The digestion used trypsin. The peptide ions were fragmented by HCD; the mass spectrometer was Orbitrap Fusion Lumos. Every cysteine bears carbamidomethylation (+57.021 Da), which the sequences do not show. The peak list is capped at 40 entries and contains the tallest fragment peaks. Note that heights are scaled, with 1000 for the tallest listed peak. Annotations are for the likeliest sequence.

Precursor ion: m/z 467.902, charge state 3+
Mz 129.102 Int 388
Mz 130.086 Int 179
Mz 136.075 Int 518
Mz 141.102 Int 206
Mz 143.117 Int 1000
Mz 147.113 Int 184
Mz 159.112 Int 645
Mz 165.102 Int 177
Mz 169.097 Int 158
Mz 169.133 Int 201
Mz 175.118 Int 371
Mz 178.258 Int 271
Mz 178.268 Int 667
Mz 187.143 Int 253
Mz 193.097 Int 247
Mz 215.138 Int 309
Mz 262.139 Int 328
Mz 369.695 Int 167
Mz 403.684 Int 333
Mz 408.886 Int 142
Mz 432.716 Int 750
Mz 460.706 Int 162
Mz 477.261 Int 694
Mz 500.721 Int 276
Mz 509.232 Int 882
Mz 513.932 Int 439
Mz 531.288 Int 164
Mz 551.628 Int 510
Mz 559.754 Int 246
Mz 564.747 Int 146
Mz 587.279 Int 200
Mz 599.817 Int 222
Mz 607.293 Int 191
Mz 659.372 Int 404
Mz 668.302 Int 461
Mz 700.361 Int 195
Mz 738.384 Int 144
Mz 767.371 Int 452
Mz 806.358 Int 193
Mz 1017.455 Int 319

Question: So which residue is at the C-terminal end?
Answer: R = arginine.

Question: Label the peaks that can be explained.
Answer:
175.118	y1 +R
806.358	y6
403.684	y6++
460.706	y7++ +N
1017.455	y8 +P
509.232	y8++
559.754	y9++ +T
500.721	y8-NH3++
607.293	y10-H2O++
143.117	a2

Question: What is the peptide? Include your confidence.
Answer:
1. AVLTPNHMEFSR (secure)

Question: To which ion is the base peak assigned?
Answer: The signal at m/z 143.117 is annotated a2: the first 2 residues (AV), charge 1+, minus CO.

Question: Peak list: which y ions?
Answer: y1, y6, y7, y8 and y9.

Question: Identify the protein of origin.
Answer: ATP-dependent (S)-NAD(P)H-hydrate dehydratase (CARKD, A0A096NPN6, Papio anubis), residues 183 to 194; number of other genes with the same peptide: 1.